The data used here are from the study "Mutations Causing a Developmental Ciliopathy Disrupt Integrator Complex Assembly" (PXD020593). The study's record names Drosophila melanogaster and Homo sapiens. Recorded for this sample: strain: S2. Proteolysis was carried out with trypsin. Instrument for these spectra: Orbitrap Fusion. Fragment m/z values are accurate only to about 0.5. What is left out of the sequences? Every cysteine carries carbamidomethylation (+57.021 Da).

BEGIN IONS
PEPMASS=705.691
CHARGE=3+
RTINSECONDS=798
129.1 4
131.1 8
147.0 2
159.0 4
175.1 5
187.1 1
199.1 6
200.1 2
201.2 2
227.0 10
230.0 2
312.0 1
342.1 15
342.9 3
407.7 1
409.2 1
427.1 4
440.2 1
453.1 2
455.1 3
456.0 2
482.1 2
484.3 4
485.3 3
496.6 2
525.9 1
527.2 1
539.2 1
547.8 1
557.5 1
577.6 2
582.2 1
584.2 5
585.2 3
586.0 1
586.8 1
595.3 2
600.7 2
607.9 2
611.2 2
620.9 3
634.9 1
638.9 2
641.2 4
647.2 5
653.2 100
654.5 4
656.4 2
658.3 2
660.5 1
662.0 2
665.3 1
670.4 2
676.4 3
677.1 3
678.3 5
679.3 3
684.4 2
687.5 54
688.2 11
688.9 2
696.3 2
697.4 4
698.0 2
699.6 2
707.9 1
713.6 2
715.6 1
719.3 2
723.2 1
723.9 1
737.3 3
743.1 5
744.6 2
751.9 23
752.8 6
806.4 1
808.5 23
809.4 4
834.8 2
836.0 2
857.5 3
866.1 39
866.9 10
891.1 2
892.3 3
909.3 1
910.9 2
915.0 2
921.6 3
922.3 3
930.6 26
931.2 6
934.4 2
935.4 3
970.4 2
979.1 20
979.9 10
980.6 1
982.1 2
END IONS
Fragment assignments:
mz,ion
175.1,y1 +R
484.3,y4 +PVI
687.5,y12^2+
751.9,y13^2+ +E
808.5,y14^2+ +I
866.1,y15^2+ +D
930.6,y16^2+ +E
979.1,y17^2+ +P
653.2,y17^3+
159.0,b2 +SA
482.1,b5-H2O
131.1,a2
Top hit: SAPEDIEPGREQQGHPVIR (99%)
Modifications: none
Theoretical neutral mass: 2114.0505 Da
Matched intensity: 56%
Bond coverage: 8 of 18
From protein: Cleavage stimulation factor subunit 1 (CstF50, Q9V9V0)
Protein positions: 142-160
Protein's organism: Drosophila melanogaster
Neutral mass: 2114.051 Da
Order not shown by the fragments: S1-A2, P8-H15, P16-I18